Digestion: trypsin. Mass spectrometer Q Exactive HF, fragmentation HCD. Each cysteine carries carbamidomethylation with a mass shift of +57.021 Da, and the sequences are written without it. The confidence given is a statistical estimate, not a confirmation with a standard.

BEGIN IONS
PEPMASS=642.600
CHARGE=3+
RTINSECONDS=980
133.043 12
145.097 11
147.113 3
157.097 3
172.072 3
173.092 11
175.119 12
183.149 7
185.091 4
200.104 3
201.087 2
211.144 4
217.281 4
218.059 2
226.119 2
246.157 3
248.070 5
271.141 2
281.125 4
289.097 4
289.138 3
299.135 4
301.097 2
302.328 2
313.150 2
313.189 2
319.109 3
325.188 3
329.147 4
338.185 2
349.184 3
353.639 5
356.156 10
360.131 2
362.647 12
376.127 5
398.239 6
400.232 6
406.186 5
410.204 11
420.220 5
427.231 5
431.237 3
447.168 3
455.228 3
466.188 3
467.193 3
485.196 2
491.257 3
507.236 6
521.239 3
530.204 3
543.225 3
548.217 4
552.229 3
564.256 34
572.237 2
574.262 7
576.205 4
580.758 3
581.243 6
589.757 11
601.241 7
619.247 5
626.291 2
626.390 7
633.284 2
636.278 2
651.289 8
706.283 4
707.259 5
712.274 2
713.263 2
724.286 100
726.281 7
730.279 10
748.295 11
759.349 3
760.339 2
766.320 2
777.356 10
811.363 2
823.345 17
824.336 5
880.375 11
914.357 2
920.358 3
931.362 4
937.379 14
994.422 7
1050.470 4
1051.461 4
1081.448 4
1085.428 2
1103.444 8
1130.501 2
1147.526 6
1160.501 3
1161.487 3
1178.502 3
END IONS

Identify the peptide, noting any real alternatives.
TASCQAEPSNGVCGTCAR
ID confidence: near certain

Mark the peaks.
133.043 = immonium C(cam); 145.097 = a2; 157.097 = int(GV); 172.072 = int(NG); 173.092 = b2; 175.119 = y1; 185.091 = int(PS); 200.104 = int(QA); 201.087 = int(AE); 218.059 = int(CG); 246.157 = y2; 248.070 = int(SC); 271.141 = int(NGV); 281.125 = int(PSN-H2O); 289.097 = int(CQ); 299.135 = int(PSN); 301.097 = int(ASC-H2O); 319.109 = int(ASC); 329.147 = int(QAE); 353.639 = y6-H2O++; 356.156 = int(PSNG); 360.131 = int(CQA); 362.647 = y6++; 376.127 = int(SCQ); 406.186 = y3; 447.168 = int(ASCQ); 455.228 = int(PSNGV); 507.236 = y4; 530.204 = b5-H2O; 548.217 = b5; 564.256 = y5; 580.758 = y11-H2O++; 581.243 = y11-NH3++; 589.757 = y11++; 601.241 = b6-H2O; 619.247 = b6; 706.283 = y6-H2O; 707.259 = y6-NH3; 724.286 = y6; 730.279 = b7-H2O; 748.295 = b7; 823.345 = y7; 880.375 = y8; 914.357 = b9-H2O; 994.422 = y9; 1081.448 = y10; 1085.428 = b11-H2O; 1103.444 = b11; 1160.501 = y11-H2O; 1161.487 = y11-NH3; 1178.502 = y11
Probable co-eluting peptide: CKTSTQAPLNGDCAASSR, 3+, precursor 641.96. Ions: 349.184 = y3; 420.220 = y4; 491.257 = y5; 651.289 = y6; 766.320 = y7; 777.356 = b7; 937.379 = y9; 1050.470 = y10